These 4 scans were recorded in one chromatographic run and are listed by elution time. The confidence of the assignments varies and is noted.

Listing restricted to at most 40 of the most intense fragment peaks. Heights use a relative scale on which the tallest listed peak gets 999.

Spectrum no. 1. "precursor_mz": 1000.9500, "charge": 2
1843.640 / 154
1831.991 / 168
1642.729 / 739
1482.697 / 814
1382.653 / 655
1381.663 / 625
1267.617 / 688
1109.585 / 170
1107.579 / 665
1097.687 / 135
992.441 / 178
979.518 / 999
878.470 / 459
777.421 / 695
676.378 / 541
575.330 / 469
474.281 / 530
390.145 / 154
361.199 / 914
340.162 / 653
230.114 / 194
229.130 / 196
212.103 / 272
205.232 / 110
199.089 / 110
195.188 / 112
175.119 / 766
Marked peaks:
175.119  y1
361.199  y2
474.281  y3
575.330  y4
676.378  y5
777.421  y6
878.470  y7
979.518  y8
1107.579  y9
1267.617  y10
1381.663  y11
1482.697  y12
1642.729  y13
230.114  b3
212.103  b3-H2O
340.162  b4-H2O
390.145  internal TQC[Carbamidomethyl]
Putative peptide: AGTQC[Carbamidomethyl]TNC[Carbamidomethyl]QTTTTTLWR selected as M+1, 90%
Measured neutral mass: 1999.885 Da (M+1 peak)

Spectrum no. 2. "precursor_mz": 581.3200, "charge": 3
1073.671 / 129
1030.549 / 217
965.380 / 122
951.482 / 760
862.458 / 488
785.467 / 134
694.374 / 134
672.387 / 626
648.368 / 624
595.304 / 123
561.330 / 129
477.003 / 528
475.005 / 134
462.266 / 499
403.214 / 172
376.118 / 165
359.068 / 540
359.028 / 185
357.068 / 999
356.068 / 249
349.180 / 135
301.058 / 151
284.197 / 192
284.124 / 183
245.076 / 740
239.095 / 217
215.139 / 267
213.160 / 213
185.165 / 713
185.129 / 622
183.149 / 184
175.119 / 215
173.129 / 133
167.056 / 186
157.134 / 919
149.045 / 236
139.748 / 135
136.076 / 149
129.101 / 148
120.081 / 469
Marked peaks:
175.119  y1
349.180  y3
462.266  y4
561.330  y5
648.368  y6
862.458  y8
1030.549  y10
185.129  b2
284.197  b3
694.374  b7-NH3
157.134  a2
284.124  internal PAD
Putative peptide: AIVAIENPADVSVISSR selected as M+1, 80% / AIVAIEN[Deamidated]PADVSVISSR, 10%
The 1 Da shift has two readings: isotope or deamidation.
Measured neutral mass: 1740.938 Da (M+1 peak)

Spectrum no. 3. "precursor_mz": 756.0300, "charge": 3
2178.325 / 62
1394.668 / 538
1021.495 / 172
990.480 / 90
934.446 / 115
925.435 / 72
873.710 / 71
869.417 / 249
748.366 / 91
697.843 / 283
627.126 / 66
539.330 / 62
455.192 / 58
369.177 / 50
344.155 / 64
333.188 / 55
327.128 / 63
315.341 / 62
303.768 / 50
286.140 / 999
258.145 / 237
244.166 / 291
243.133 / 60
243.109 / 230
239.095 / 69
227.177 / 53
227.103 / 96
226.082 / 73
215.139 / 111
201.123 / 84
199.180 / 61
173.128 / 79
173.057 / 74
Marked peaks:
244.166  y2
1394.668  y11
697.843  y11^2
748.366  y12^2
869.417  y14^2
990.480  y16^2
173.057  b2
286.140  b3
258.145  a3
199.180  internal LL-CO
215.139  internal LE-CO
227.103  internal PE
227.177  internal LL
243.109  internal NQ
243.133  internal LE
344.155  internal NQT
Putative peptide: DGLLENQTPEFFQDVC[Carbamidomethyl]KPK selected as M+1, 90%
Measured neutral mass: 2265.068 Da (M+1 peak)

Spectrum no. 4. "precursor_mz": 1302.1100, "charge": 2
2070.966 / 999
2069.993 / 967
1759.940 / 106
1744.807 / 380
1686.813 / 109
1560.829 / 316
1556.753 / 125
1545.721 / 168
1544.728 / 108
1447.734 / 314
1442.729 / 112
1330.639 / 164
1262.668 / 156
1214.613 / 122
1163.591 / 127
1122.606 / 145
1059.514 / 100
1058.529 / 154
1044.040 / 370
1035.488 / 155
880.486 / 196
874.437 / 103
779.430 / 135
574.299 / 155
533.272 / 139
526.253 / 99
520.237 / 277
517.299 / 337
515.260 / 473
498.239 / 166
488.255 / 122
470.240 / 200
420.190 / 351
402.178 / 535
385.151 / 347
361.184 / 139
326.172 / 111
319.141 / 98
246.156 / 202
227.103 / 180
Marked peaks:
517.299  y4
779.430  y6
880.486  y7
1122.606  y9
1544.728  y12
1744.807  y14
2069.993  y17
1035.488  y17^2
319.141  b3
420.190  b4
533.272  b5
1058.529  b10
402.178  b4-H2O
515.260  b5-H2O
227.103  internal PE
326.172  internal PEV
526.253  internal PEVAE
1545.721  y12 13C
Putative peptide: GNFTLPEVAEC[Carbamidomethyl]FDEITYVELQK selected as M+1, 90%
Measured neutral mass: 2602.205 Da (M+1 peak)

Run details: Organism(s): Homo sapiens. Digest: trypsin. Precursors were fragmented using HCD.